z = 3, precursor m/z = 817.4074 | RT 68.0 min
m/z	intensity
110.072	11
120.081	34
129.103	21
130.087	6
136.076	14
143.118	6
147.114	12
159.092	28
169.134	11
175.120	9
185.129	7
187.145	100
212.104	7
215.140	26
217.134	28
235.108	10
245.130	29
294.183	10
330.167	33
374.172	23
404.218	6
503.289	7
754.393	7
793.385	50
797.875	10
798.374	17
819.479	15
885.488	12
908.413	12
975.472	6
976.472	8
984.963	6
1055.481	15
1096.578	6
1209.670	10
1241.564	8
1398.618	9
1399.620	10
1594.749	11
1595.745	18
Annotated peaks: 120.081 (F immonium); 136.076 (Y immonium); 159.092 (W immonium); 175.120 (y1); 212.104 (int PGG); 793.385 (y6); 885.488 (b8); 908.413 (y7); 1055.481 (y8); 1096.578 (b11); 1209.670 (b12); 1241.564 (y9)
Best candidate: KPKPDVGYPGGLWFDPFMWGR (confidence 0.90)
Monoisotopic mass: 2449.2041 Da; Share of listed intensity explained: 31%; Bond coverage: 7 of 20; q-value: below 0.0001; Neutral mass: 2449.200 Da; Residues whose order the peaks leave open: K1-Y8, P9-G11, P16-G20

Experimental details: Proteins were subjected to digestion with trypsin. Fragmentation type: HCD.